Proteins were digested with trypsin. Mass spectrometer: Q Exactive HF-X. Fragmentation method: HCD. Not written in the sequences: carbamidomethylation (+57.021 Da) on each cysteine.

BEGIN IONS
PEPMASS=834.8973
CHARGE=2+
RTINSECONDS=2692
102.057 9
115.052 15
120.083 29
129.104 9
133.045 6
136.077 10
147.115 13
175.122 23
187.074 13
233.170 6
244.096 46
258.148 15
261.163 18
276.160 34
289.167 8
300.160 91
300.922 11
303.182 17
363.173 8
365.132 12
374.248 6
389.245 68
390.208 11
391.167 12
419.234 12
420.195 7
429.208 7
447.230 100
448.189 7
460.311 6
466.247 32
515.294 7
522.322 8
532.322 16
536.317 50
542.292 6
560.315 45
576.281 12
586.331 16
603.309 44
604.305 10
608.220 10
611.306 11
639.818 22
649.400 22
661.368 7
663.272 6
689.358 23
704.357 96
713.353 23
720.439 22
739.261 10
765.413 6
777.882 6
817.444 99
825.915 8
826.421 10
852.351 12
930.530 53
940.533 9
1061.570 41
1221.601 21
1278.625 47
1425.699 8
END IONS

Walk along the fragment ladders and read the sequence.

The 2+ precursor ion, m/z 834.8973, has neutral mass 1667.780 Da.

The y ions, taken from the C-terminus, build up from water plus a proton (19.018):
y1 175.122: +156.104 = R
y2 303.182: +128.060 = Q
y3 466.247: +163.065 = Y
y4 603.309: +137.062 = H
y5 704.357: +101.048 = T
y6 817.444: +113.087 = L/I
y7 930.530: +113.086 = L/I
y8 1061.570: +131.040 = M
y9 1221.601: +160.031 = C(+57.02)
y10 1278.625: +57.024 = G
y11 1425.699: +147.074 = F
From the last y ion to the whole peptide (MH+): 243.09 = a gap that could be D + Q, or E + N, or G + W

b series from the N-terminal end, starting value H+ (1.007):
b? 115.052: +114.045 = maybe N, or G + G
b? 244.096: +129.044 = E
b? 391.167: +147.071 = F
b? 448.189: +57.022 = G
b? 608.220: +160.031 = C(+57.02)
b? 739.261: +131.041 = M
b? 852.351: +113.090 = L/I

These steps get as far as <gap 114.045>EFGCMLLTHYQR, leaving the gaps open. Leu and Ile weigh the same, so both are written L.

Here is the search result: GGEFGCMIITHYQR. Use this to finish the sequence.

- GG: calculated 114.043, observed 114.045
The whole peptide comes to 1667.755 Da, against 1667.780 measured.

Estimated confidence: 99%
Explained peaks:
817.444 → y6
704.357 → y5
930.530 → y7
1278.625 → y10
244.096 → b3
603.309 → y4
1061.570 → y8
466.247 → y3
120.083 → immonium F
175.122 → y1
713.353 → y11^2+
639.818 → y10^2+
1221.601 → y9
303.182 → y2
115.052 → b2
187.074 → int. GE
391.167 → b4
365.132 → int. FGC
852.351 → b8
611.306 → y9^2+
739.261 → b7
608.220 → b6
136.077 → immonium Y
102.057 → immonium E
363.173 → a4
1425.699 → y11
420.195 → a5
448.189 → b5
133.045 → immonium C(cam)